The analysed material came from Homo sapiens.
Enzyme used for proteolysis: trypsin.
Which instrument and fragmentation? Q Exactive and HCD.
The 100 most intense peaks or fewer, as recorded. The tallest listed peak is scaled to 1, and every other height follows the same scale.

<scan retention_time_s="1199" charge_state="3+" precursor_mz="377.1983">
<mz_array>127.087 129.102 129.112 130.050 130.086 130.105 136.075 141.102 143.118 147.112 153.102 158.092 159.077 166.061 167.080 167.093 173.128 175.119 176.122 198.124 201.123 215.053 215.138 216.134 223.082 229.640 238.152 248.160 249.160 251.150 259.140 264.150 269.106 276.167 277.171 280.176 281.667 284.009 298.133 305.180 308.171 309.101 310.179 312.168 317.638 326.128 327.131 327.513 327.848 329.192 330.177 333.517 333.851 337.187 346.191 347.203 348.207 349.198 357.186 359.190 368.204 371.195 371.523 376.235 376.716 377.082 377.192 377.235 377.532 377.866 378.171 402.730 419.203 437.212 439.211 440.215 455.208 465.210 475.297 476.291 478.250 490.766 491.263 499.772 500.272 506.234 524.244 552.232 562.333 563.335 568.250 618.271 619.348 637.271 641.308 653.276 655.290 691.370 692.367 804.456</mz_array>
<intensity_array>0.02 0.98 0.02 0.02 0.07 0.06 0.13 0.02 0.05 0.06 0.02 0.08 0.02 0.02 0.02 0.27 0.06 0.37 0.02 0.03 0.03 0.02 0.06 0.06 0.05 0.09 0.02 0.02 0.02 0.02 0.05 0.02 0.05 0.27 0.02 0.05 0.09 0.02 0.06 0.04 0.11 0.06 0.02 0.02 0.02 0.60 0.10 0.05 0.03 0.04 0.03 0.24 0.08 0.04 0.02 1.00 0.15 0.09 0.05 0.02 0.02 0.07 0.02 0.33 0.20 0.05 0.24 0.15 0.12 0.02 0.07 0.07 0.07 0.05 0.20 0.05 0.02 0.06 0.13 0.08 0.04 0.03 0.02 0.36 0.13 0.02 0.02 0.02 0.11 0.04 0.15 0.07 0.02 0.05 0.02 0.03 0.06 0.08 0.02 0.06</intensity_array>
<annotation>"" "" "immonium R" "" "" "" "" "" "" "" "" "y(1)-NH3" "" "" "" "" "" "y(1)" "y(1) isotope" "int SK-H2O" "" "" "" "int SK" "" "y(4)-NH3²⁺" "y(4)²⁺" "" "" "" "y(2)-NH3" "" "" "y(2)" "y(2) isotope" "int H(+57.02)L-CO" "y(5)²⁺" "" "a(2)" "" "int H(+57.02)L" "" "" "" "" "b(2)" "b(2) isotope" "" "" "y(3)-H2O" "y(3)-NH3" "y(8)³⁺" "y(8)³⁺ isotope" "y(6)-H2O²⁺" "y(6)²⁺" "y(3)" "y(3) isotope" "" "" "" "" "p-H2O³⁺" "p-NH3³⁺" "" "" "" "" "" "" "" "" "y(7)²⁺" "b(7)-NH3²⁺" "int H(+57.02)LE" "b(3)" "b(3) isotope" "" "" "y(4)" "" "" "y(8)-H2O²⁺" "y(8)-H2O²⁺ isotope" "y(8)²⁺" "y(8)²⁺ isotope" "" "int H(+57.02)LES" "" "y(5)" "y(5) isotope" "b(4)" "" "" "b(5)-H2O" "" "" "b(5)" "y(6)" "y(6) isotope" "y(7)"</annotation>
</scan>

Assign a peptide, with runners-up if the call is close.
MH(+57.02)LESKATR
Confidence: 0.85
Runners-up: anything else, probability 0.15